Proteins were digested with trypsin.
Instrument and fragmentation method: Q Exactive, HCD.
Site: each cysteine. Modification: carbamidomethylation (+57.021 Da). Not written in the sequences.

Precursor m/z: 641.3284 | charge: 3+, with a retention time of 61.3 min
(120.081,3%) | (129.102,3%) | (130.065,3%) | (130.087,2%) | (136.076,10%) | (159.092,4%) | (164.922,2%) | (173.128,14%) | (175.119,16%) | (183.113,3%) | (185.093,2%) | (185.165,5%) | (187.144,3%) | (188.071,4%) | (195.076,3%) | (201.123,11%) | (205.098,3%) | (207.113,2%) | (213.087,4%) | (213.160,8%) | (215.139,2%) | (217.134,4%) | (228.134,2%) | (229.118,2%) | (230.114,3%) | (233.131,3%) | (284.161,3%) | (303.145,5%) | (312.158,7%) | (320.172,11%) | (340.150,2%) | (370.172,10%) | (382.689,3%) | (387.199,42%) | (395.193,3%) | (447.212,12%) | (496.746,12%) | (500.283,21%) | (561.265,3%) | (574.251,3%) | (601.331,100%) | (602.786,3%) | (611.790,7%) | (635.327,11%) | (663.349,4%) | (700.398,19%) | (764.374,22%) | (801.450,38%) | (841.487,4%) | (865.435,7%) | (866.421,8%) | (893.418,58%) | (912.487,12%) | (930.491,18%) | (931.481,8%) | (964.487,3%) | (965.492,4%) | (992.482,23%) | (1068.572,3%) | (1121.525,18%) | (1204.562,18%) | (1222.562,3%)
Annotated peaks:
y1 +R 175.119
y3 +PD 387.199
y4 +L 500.283
y5 +T 601.331
y6 +V 700.398
y7 +T 801.450
y8 +E 930.491
b2 +YR 320.172
b5 +PFA 635.327
b6 +E 764.374
b6^2+ 382.689
b7 +E 893.418
b7^2+ 447.212
b8 +V 992.482
b8^2+ 496.746
b9 +E 1121.525
b9^2+ 561.265
b10^2+ +T 611.790
y3-17 370.172
y8-18 912.487
b2-17 303.145
b10-18 1204.562
b10-18^2+ 602.786
b15-18^2+ 865.435
a8 964.487
int TV-28 173.128
int TV-18 183.113
int PD-28 185.093
int TL-28 187.144
int TV 201.123
int PD 213.087
int TL 215.139
int EV 229.118
int PFAEE 574.251
immonium F 120.081
immonium Y 136.076
a8 13C 965.492
Candidates, best first:
#1 YRPFAEEVETVTLPDR - 99%
Elemental formula: C86H132N22O28
Calculated monoisotopic mass: 1920.9581 Da
Error: +2.7 ppm
Intensity explained: 85%
Bond coverage: 11 of 15